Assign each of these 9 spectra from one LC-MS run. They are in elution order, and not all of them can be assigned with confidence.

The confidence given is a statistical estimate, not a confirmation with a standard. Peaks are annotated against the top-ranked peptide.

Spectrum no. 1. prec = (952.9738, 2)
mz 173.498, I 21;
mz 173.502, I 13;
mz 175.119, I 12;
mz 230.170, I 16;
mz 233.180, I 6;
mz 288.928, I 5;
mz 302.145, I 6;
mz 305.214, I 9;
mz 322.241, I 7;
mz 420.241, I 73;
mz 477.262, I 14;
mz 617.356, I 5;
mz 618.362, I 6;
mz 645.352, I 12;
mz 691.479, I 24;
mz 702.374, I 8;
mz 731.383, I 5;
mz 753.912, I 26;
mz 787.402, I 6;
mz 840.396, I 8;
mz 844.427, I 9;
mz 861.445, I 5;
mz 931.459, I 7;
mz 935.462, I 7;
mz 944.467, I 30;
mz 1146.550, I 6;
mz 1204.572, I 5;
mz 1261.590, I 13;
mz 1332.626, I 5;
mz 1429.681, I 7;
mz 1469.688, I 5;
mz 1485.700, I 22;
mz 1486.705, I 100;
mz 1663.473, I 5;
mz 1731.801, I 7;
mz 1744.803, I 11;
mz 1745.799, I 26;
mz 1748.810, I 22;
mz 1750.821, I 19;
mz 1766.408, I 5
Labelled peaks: y1 175.119, y3-NH3 302.145, tag ion 305.214, b1 420.241, b2 477.262, a4 617.356, b4 645.352, b5 702.374, y9 787.402, y10 844.427, y11 931.459, precursor-NH3++ 944.467, y14 1146.550, y19 1485.700
Suggested sequence: [+304.2071]-DGPAGGTGGSGGPGGSLGSR (prob. 90%)

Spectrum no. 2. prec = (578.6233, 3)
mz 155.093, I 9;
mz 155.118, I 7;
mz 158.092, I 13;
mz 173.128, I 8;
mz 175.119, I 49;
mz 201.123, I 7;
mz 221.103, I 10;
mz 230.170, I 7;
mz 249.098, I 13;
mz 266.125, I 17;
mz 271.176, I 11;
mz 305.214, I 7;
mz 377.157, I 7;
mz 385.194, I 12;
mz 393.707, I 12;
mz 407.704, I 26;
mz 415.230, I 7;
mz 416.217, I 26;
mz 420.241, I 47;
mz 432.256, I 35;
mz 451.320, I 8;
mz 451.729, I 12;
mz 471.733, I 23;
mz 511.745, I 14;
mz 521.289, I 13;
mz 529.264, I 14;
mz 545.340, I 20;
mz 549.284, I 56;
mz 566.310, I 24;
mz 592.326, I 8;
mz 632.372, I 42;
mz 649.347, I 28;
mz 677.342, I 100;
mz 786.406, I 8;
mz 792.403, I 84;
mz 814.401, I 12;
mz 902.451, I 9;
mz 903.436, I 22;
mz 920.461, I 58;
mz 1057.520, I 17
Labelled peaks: y1-NH3 158.092, internal SL-CO 173.128, y1 175.119, internal SL 201.123, internal QH 266.125, y2-NH3 271.176, tag ion 305.214, b4++ 407.704, y4-NH3 415.230, b1 420.241, y4 432.256, y8-H2O++ 451.729, b5++ 471.733, a2 521.289, y9++ 529.264, y5 545.340, b2 549.284, y6 632.372, a3 649.347, b3 677.342, a4 786.406, y7 792.403, b4 814.401, y8-H2O 902.451, y8-NH3 903.436, y8 920.461, y9 1057.520
Suggested sequence: [+304.2071]-DEQHQC[+57.0215]SLGSLR (prob. 99%)

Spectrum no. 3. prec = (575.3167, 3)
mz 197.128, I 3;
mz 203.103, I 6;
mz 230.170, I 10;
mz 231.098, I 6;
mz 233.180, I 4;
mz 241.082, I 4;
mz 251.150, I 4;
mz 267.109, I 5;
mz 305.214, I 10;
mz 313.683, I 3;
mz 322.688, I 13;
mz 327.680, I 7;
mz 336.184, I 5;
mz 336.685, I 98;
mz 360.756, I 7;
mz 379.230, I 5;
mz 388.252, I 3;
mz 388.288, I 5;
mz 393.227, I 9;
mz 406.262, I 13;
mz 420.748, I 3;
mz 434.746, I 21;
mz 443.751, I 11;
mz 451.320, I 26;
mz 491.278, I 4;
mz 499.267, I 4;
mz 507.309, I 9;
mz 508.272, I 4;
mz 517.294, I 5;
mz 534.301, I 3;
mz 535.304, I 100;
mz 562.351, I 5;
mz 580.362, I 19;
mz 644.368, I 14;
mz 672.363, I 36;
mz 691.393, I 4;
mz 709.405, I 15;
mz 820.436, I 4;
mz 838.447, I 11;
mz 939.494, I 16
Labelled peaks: internal TE-CO 203.103, internal TE 231.098, internal HL 251.150, internal EH 267.109, tag ion 305.214, b3-H2O++ 327.680, b3++ 336.685, b4++ 393.227, b1 406.262, b5-H2O++ 434.746, b5++ 443.751, y1 451.320, b6-H2O++ 499.267, a2 507.309, b6++ 508.272, b2-H2O 517.294, b2 535.304, y2-H2O 562.351, y2 580.362, a3 644.368, b3 672.363, y3-H2O 691.393, y3 709.405, y4-H2O 820.436, y4 838.447, y5 939.494
Suggested sequence: [+304.2071]-TEHLTEEEK[+304.2071] (prob. 99%)

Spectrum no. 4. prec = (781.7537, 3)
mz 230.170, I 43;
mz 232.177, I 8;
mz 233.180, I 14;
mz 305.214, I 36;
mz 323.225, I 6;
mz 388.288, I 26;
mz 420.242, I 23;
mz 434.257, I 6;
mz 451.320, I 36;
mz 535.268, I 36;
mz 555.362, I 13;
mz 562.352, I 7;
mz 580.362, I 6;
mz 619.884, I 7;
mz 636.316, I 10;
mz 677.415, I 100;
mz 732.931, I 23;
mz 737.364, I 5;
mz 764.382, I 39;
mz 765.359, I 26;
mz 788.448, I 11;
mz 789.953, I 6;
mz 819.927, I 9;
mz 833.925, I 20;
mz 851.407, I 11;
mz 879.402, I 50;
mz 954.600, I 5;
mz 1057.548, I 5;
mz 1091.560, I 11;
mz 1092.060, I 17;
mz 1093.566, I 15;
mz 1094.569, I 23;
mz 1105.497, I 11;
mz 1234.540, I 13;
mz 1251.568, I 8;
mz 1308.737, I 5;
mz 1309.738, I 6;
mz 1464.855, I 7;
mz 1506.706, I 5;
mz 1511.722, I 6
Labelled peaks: tag ion 305.214, b1 420.242, y1 451.320, b2 535.268, y4++ 555.362, y2-H2O 562.352, y2 580.362, y5++ 619.884, b3 636.316, y3 677.415, y7++ 732.931, a4 737.364, b4 765.359, internal PEEK[+304.2071] 788.448, y8++ 789.953, b9++ 833.925, a5 851.407, b5 879.402, b7 1105.497, b8 1234.540, y7 1464.855
Suggested sequence: [+304.2071]-DDTENPEEK[+304.2071]PEK[+304.2071] (prob. 99%)

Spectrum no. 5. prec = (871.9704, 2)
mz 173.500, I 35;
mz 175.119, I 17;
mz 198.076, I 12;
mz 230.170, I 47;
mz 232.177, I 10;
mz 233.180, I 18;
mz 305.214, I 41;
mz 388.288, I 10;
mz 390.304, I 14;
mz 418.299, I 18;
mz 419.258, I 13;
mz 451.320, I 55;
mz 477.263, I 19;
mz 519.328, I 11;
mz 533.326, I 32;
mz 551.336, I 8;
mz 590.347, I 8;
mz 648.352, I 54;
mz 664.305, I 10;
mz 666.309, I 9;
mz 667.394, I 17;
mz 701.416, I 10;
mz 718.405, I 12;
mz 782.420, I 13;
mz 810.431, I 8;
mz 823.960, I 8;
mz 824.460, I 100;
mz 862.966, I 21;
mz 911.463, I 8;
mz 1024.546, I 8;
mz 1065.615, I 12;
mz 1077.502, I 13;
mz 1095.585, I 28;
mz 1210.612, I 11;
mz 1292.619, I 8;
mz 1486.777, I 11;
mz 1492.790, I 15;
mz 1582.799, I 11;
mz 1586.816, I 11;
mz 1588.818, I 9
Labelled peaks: tag ion 305.214, a1 390.304, b1 418.299, y1 451.320, b2 533.326, b3 648.352, y3 667.394, y4 782.420, precursor-H2O++ 862.966, y5 911.463, y6 1024.546, y7 1095.585, y8 1210.612, b9 1292.619
Suggested sequence: [+304.2071]-LDDALEDTDK[+304.2071] (prob. 99%)

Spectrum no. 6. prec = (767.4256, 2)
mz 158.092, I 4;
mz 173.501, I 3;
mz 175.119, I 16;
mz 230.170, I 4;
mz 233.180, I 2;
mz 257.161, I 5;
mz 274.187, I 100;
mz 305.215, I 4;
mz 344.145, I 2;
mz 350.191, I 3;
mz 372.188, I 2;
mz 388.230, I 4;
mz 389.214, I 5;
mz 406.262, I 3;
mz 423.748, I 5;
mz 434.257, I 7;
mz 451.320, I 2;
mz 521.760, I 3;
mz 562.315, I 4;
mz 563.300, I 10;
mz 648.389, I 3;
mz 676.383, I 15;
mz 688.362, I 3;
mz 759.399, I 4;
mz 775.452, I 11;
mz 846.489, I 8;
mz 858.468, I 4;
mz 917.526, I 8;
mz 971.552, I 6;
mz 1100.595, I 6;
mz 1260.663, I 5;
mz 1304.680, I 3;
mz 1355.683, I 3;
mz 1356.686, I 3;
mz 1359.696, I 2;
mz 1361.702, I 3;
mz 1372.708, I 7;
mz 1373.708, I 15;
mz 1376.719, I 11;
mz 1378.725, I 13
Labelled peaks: y1-NH3 158.092, y1 175.119, y2-NH3 257.161, y2 274.187, tag ion 305.215, internal VED 344.145, y3-NH3 372.188, y3 389.214, a1 406.262, b1 434.257, b2 563.300, a3 648.389, b3 676.383, y6 688.362, y7 759.399, b4 775.452, b5 846.489, y8 858.468, b6 917.526, y9 971.552, y10 1100.595, b9 1260.663
Suggested sequence: [+304.2071]-EELVAAVEDVR (prob. 99%)

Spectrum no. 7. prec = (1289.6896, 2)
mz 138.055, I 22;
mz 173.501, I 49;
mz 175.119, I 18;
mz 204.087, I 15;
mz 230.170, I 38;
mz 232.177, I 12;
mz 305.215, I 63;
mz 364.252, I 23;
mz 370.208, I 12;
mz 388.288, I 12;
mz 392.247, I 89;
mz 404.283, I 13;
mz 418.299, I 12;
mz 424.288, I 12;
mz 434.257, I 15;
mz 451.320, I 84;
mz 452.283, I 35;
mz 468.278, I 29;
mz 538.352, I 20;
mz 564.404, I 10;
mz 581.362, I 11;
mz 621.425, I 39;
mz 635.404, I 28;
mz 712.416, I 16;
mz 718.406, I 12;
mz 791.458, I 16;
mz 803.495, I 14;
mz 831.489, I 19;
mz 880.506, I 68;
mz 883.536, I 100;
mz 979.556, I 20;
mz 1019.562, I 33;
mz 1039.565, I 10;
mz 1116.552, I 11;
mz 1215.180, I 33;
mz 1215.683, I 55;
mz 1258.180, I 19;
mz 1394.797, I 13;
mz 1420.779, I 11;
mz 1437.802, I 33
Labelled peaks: tag ion 305.215, y1 451.320, b1 468.278, b2 581.362, y5-CH4SO 791.458, b6 1039.565
Suggested sequence: [+304.2071]-YIEESIGESANLLGAM[+15.9949]EK[+304.2071] (prob. 60%); alternatively [+304.2071]-IYPSREEYEAHQDRVLIR (prob. 15%)
Another sequence also explains some of the peaks.

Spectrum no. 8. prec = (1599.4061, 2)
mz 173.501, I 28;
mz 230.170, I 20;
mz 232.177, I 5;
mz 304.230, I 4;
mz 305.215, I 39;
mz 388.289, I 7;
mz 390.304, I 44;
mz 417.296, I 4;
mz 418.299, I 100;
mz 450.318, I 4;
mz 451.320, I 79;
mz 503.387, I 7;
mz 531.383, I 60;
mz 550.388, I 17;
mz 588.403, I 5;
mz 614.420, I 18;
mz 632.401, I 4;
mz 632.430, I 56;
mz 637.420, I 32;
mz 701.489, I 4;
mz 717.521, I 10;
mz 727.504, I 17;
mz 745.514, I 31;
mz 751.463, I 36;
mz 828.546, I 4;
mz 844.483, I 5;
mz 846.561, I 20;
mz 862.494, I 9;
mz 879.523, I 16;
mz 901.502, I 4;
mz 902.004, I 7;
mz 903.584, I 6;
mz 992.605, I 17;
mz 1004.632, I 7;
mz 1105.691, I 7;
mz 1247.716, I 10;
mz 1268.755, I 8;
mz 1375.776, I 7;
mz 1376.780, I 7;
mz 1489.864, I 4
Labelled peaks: tag ion 305.215, a1 390.304, b1 418.299, y1 451.320, a2 503.387, b2 531.383, y2 550.388, b3-H2O 614.420, b3 632.430, y3 637.420, a4 717.521, b4-H2O 727.504, b4 745.514, y4 751.463, b5-H2O 828.546, b5 846.561, y5-NH3 862.494, y5 879.523, b6 903.584, y6 992.605, b7 1004.632, y7 1105.691, b9 1247.716, y8 1268.755, b10 1375.776, b10 M+1 1376.780
Suggested sequence: [+304.2071]-IITITGTQDQIQNAQYLLQNSVK[+304.2071] (prob. 99%)

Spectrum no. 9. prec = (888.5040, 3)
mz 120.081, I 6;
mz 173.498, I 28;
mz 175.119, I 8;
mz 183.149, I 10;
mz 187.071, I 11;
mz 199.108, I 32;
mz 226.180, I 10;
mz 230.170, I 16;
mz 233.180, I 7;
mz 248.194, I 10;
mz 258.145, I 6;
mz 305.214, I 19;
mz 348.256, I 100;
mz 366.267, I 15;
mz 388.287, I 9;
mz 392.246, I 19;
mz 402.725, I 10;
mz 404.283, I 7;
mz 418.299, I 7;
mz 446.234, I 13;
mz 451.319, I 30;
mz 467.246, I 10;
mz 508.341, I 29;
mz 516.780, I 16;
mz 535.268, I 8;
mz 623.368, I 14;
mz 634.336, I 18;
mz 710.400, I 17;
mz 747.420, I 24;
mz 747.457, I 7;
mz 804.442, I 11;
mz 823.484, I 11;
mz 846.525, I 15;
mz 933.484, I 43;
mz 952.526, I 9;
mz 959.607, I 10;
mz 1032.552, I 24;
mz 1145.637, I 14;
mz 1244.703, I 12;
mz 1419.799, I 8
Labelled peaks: internal GE 187.071, internal LSG 258.145, tag ion 305.214, a1 392.246, y1 451.319, y2 508.341, b2 535.268, y3 623.368, b3 634.336, y4 710.400, b4 747.420, b5 804.442, y5 823.484, b6 933.484, y6 952.526, b7 1032.552, b8 1145.637, b9 1244.703, y11 1419.799
Suggested sequence: [+304.2071]-DDVIGEVLVPLSGIELSDGK[+304.2071] (prob. 99%)

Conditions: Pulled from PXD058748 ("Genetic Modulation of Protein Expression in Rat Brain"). Organism: Rattus norvegicus. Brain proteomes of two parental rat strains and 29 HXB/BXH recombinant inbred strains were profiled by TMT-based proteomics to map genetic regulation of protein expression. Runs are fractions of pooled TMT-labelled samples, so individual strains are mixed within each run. Whole brain lysed in urea, Lys-C and trypsin digestion, 11-plex or 16-plex TMT labelling, offline basic reversed-phase fractionation, acidic LC-MS/MS on Orbitrap Fusion. Experimental condition: material: whole brain. Enzyme used for proteolysis: trypsin. Peptides were fragmented with HCD and the spectra were recorded on Orbitrap Fusion.